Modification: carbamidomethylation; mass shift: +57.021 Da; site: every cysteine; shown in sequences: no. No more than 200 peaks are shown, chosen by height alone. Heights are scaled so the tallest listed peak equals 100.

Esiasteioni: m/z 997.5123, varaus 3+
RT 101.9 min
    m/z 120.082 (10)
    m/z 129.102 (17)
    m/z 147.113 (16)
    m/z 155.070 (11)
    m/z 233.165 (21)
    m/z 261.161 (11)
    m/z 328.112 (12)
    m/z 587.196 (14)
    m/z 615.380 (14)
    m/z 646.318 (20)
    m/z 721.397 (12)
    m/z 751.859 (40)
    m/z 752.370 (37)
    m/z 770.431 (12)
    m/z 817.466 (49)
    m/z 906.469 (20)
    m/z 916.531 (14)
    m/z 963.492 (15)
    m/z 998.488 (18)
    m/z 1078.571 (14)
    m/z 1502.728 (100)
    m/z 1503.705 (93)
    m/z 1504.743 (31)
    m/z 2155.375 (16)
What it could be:
#1 LFPSLYGQPSVSLVPDDSGDVAMNQILK: probable, 90%
PTMs: none; Calculated monoisotopic mass: 2989.5107 Da; Share of listed intensity explained: 60%; Cleavages seen: 8 of 27; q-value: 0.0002; From protein: Pyrophosphate--fructose 6-phosphate 1-phosphotransferase subunit beta (PFP-BETA, A0A3Q7F639); Protein's organism: Solanum lycopersicum; Observed mass: 2989.515 Da
Fragment annotation: 120.082 is Imm-F, 129.102 is y1-H2O, 147.113 is y1, 233.165 is a2, 261.161 is b2, 328.112 is int(PDD), 587.196 is int(PDDSGD), 615.380 is y5, 646.318 is int(PSLYGQ), 721.397 is b6, 751.859 is y14^2, 817.466 is y7, 906.469 is b8, 916.531 is y8, 1502.728 is y14

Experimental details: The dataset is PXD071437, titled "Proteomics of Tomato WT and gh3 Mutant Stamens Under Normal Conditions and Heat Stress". The specimen is from Solanum lycopersicum. Conditions of this sample: strain: Micro-Tom; material: stamens from 10 mm floral buds. enzyme=trypsin. Source instrument: Q Exactive.